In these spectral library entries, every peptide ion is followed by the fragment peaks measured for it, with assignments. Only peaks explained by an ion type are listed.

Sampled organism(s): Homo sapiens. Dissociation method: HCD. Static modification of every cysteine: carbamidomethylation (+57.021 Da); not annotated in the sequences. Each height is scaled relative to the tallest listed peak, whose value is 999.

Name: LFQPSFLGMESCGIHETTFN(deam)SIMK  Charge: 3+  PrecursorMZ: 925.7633
101.071	726	imm(Q)
120.081	787	imm(F)
129.101	66	y1-H2O
147.112	306	y1
226.118	69	int. QP
233.164	697	a2
261.159	684	b2
276.134	303	int. FQ
278.152	264	y2
332.157	220	int. PSF
389.215	447	b3
405.209	83	int. SFLG
478.269	455	y4
593.293	116	y5
796.363	94	y21(3+)
841.420	78	y7
877.900	69	y15(2+)
942.449	124	y8
971.918	453	y17(2+)
1019.941	82	y18-NH3(2+)
1028.459	120	y18(2+)
1185.530	131	y21-NH3(2+)
1194.040	999	y21(2+)
1208.553	260	y10
Confidence: confident, 99%

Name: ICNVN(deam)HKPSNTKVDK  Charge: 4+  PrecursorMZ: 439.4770
129.102	999	y1-H2O
130.086	332	y1-NH3
133.043	622	imm(C(cam))
147.112	369	y1
246.127	69	a2
262.140	378	y2
274.122	174	b2
299.135	45	int. PSN
352.164	45	int. VN(deam)H
361.208	189	y3
374.148	173	int. CNV
381.184	212	int. N(deam)HK
385.215	325	y10(3+)
388.164	47	b3
400.183	62	int. PSNT
435.738	61	y8-H2O(2+)
444.742	462	y8(2+)
480.260	54	int. VN(deam)HK
489.175	141	int. CNVN(deam)
499.782	37	y9-H2O(2+)
500.281	39	y9-NH3(2+)
508.788	248	y9(2+)
528.278	192	int. PSNTK
547.938	166	y14(3+)
577.322	388	y10(2+)
590.348	141	y5
625.826	130	y11-H2O(2+)
627.344	146	int. PSNTKV
634.832	288	y11(2+)
684.369	129	y12(2+)
687.372	42	y6-NH3
704.393	132	y6
732.882	43	y13-NH3(2+)
791.426	223	y7
870.468	242	y8-H2O
888.477	953	y8
1016.570	67	y9
Confidence: confident, 99%

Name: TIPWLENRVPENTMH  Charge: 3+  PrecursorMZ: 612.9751
110.072	229	imm(H)
156.077	719	y1
159.092	58	imm(W)
187.145	999	a2
215.140	170	b2
244.093	10	int. EN
256.145	268	int. PW-CO
269.107	11	y2-H2O
284.140	341	int. PW
287.118	108	y2
388.166	39	y3
397.224	46	int. IPW
442.196	30	int. PENT
502.206	41	y4
513.278	13	int. LENR
526.266	34	int. PWLE
541.599	591	y13(3+)
549.265	89	y9(2+)
573.238	12	int. PENTM
604.776	13	y10-H2O(2+)
605.275	13	y10-NH3(2+)
661.819	27	y11-NH3(2+)
662.320	28	y11-NH3(2+) M+1
670.328	580	y11(2+)
728.305	228	y6
754.368	21	y12-H2O(2+)
754.856	37	y12-NH3(2+)
763.368	360	y12(2+)
796.416	51	int. PWLENR
802.891	29	y13-H2O(2+)
811.894	478	y13(2+)
827.375	14	y7
1097.519	29	y9
1226.554	43	y10
Confidence: confident, 99%